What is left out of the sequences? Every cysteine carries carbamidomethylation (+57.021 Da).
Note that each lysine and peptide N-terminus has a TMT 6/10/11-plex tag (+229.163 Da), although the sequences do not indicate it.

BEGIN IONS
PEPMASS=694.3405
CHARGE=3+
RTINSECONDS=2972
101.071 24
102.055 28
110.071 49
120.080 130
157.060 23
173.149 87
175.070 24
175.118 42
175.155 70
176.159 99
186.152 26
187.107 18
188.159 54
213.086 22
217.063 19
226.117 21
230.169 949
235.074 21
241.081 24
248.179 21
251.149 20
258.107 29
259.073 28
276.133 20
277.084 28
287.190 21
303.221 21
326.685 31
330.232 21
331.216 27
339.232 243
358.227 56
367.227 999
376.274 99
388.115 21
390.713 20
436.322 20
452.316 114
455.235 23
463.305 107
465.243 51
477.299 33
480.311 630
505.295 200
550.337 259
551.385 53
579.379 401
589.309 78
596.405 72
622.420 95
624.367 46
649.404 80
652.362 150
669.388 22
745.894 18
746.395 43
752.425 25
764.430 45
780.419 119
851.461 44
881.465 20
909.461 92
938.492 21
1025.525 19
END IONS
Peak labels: 230.17 cleaved tag, 550.34 y3, 505.30 b3, 652.36 b4, 120.08 F immonium, 780.42 b5, 463.31 y2, 376.27 y1, 909.46 b6, 649.40 y4, 358.23 b2, 624.37 a4, 764.43 y5, 851.46 y6, 477.30 a3, 102.06 E immonium, 752.43 a5, 101.07 Q immonium, 287.19 b1, 330.23 a2, 938.49 y7, 881.47 a6, 1025.53 y8
Plausible peptides:
1. GAFFQEM[+15.9949]SSSDVSSK: 90%
Elemental formula: C84[13C]8H143N19[15N]2O31S
Monoisotopic mass: 2080.0189 Da
Intensity explained: 41%
Bond coverage: 14 of 14
Taxon: Mus musculus
Neutral mass: 2080.000 Da
Residues whose order the peaks leave open: none

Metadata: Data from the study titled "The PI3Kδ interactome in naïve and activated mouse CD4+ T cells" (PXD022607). The sample was taken from Mus musculus. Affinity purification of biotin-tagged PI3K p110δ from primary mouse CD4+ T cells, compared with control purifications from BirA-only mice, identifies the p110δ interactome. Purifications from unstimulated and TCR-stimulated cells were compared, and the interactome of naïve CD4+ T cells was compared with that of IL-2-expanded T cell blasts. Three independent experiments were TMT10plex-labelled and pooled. Sample conditions: material: CD4+ T cell blasts; extract: streptavidin affinity purification; mixed: p110δ-AviTag vs control pull-down, unstimulated vs TCR-stimulated. Digestion was done with trypsin. Setup: Q Exactive Plus, HCD.